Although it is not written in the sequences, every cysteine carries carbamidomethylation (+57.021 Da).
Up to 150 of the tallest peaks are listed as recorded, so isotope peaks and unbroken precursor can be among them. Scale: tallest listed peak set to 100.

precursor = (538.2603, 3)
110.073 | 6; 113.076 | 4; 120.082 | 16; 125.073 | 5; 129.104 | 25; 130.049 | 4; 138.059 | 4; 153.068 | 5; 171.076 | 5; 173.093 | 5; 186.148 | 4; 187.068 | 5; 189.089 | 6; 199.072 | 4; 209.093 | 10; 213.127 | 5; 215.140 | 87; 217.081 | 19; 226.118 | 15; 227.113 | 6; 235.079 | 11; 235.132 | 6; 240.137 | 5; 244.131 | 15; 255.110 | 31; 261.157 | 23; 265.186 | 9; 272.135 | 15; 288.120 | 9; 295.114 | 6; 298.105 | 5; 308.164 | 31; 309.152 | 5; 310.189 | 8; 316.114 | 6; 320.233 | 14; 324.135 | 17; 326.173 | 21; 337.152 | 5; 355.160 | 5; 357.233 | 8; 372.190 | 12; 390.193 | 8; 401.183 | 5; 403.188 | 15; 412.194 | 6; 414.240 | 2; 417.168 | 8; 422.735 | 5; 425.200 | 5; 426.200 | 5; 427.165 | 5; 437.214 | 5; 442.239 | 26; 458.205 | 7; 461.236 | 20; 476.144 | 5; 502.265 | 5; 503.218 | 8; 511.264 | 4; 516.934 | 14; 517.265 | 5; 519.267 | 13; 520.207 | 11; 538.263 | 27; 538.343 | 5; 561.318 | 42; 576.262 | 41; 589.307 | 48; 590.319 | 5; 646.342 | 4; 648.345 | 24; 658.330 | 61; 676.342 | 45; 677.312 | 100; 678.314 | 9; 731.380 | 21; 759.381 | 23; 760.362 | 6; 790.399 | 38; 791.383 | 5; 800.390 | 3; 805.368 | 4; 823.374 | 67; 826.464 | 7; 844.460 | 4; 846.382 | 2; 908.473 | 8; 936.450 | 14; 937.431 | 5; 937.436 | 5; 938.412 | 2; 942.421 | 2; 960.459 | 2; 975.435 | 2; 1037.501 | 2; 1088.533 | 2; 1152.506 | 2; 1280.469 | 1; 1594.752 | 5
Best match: DRIGFSM(+15.99)ITDAENK
P(correct): 0.99
Modifications: oxidation on M7
Theoretical neutral mass: 1611.7563 Da
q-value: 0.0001
Order taken from the database: D1-R2, I3-G4, N13-K14
Fragment ions: 120.082: immonium F | 129.104: y1-18 | 189.089: int TD-28 | 199.072: int TD-18 | 215.140: int IT | 217.081: int TD | 244.131: y2-17 | 255.110: b2-17 | 261.157: y2 | 272.135: b2 | 288.120: int TDA | 298.105: int DAE-18 | 316.114: int DAE | 372.190: y3-18 | 390.193: y3 | 403.188: b7-18^2 | 412.194: b7^2 | 442.239: b4 | 461.236: y4 | 519.267: b9^2 | 538.263: p^3 | 561.318: a5 | 576.262: y5 | 589.307: b5 | 648.345: a6 | 658.330: b6-18 | 676.342: b6 | 677.312: y6 | 678.314: y6 isotope | 759.381: b7-64 | 790.399: y7 | 805.368: b7-18 | 823.374: b7 | 936.450: b8 | 937.431: y8 | 960.459: y9-64 | 1037.501: b9 | 1088.533: b10-64

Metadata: Sample conditions: organism: Physcomitrella patens. The peptides result from digestion with trypsin. Data were collected on TripleTOF 5600.